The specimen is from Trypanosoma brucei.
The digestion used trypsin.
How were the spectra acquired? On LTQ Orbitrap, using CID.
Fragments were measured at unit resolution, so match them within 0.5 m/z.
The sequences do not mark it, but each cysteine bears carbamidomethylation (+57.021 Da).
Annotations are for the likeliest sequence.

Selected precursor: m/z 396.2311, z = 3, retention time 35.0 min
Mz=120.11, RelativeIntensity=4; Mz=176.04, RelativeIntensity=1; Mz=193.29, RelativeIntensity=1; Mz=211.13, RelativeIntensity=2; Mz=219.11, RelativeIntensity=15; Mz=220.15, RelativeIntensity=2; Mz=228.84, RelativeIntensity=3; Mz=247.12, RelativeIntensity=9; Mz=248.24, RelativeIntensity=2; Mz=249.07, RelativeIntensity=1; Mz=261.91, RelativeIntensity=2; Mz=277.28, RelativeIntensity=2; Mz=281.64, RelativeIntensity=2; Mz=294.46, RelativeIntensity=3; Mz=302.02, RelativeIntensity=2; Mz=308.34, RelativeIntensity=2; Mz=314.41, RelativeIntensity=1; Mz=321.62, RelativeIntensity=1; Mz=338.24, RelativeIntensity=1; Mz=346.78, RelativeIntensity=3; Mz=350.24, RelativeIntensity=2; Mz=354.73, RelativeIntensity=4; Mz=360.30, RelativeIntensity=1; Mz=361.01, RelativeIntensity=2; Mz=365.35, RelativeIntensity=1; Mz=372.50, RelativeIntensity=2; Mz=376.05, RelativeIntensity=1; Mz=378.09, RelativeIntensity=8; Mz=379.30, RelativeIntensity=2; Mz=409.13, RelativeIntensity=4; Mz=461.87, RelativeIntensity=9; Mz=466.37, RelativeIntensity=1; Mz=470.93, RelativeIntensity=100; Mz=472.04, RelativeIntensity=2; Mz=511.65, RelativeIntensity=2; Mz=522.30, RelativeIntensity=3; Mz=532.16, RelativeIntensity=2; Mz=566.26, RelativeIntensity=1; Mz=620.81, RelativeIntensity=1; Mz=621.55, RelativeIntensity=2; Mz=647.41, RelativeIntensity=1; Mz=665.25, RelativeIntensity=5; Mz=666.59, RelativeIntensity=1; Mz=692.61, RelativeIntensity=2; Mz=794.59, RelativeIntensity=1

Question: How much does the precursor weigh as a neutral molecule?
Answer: Using (m/z − 1.00728) × 3, the mass is 1185.671 Da.

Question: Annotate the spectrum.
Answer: a2 = 219.11 | b2 = 247.12 | y4(2+) = 261.91 | y6(2+) = 346.78 | y3 = 409.13 | y8-H2O(2+) = 461.87 | y8(2+) = 470.93 | y4 = 522.30 | y5 = 621.55 | b6 = 665.25

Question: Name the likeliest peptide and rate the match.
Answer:
  FVFTAVLPHR - very high

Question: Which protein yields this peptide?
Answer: Amidinotransferase (Tb04.2L9.440, Q581V1), residues 201 to 210.

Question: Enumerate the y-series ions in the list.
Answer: y3, y4, y5, y6 and y8.

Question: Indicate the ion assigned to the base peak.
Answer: The signal at m/z 470.93 is annotated y8(2+): the last 8 residues (FTAVLPHR), charge 2+.